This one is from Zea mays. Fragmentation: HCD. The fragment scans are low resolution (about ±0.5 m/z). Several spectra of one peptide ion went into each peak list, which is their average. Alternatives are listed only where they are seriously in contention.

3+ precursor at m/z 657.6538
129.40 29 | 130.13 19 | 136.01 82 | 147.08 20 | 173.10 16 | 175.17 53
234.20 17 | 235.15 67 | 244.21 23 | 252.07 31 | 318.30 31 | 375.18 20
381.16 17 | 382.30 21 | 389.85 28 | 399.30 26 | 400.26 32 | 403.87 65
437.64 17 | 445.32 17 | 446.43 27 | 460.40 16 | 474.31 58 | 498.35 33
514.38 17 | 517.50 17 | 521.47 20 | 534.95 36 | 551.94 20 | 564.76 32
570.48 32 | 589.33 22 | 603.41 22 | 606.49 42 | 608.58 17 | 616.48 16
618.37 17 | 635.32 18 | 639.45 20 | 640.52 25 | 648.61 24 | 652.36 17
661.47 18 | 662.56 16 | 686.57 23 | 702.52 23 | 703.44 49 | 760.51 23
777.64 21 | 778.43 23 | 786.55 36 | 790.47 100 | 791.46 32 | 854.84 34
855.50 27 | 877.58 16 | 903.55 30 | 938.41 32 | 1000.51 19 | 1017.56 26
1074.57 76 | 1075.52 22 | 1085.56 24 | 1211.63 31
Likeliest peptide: YVHNFVHGNISNDVAER 99%
Mods: none; Theoretical neutral mass: 1969.9395 Da; Intensity explained: 54%; Bonds covered: 15 of 16; Residues the ladder does not order: A15-E16
Matched peaks:
immonium Y: 136.01
y1+: 175.17
a2+: 235.15
y3+: 375.18
b3-H2O+: 382.30
b3+: 400.26
y12+++: 437.64
y4+: 474.31
b4+: 514.38
b9++: 534.95
y15+++: 570.48
y5+: 589.33
y16+++: 603.41
y11++: 606.49
b5+: 661.47
y6+: 703.44
b6+: 760.51
y14++: 786.55
y7+: 790.47
y7+ iso1: 791.46
y15++: 854.84
y8+: 903.55
y9-NH3+: 1000.51
y9+: 1017.56
y10+: 1074.57
y10+ iso1: 1075.52
y11+: 1211.63